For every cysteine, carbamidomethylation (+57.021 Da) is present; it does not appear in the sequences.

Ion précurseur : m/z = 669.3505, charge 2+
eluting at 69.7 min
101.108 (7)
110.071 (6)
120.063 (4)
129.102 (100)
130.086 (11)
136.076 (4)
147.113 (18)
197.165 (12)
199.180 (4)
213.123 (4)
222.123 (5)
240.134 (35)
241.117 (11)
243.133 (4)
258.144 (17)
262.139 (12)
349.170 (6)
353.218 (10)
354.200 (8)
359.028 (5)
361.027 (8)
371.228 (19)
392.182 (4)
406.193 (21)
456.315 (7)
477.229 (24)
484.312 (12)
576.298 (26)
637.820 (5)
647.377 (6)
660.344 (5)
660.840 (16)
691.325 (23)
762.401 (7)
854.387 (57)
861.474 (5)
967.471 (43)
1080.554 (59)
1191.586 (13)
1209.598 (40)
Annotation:
| m/z | ion |
|---|---|
| 129.102 | y1-H2O |
| 1080.554 | y10 |
| 854.387 | y8 |
| 967.471 | y9 |
| 1209.598 | y11 |
| 240.134 | b2-H2O |
| 576.298 | y6 |
| 477.229 | y5 |
| 691.325 | y7 |
| 406.193 | y4 |
| 371.228 | b3 |
| 147.113 | y1 |
| 258.144 | b2 |
| 660.840 | precursor-NH3++ |
| 1191.586 | b11 |
| 262.139 | y2 |
| 484.312 | b4 |
| 130.086 | y1-NH3 |
| 241.117 | b2-NH3 |
| 353.218 | b3-H2O |
| 354.200 | b3-NH3 |
| 101.108 | a1 |
| 456.315 | a4 |
| 762.401 | b6 |
| 349.170 | y3 |
| 647.377 | b5 |
| 861.474 | b7 |
| 660.344 | precursor-H2O++ |
| 243.133 | EL internal |
| 136.076 | immonium Y |
| 392.182 | LYD internal |
First choice: KELLYDVAGSDK (99%)
Modified residues: none | Molecular formula: C59H96N14O21 | Theoretical neutral mass: 1336.6874 Da | Bonds covered: 11 of 11 | Stretches of unproven order: none

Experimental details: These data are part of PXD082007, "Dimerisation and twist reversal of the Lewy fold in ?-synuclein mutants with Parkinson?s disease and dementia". The sample analysed here came from Homo sapiens. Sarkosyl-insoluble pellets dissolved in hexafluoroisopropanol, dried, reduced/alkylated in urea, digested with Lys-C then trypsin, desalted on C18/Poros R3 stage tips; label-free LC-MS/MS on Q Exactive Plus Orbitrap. Sample conditions: material: brain; extract: sarkosyl-insoluble fraction; clinical group: Parkinson's disease; method: label-free LC-MS/MS, Q Exactive Plus. Enzymatic digestion was performed using trypsin. Fragmentation used: HCD.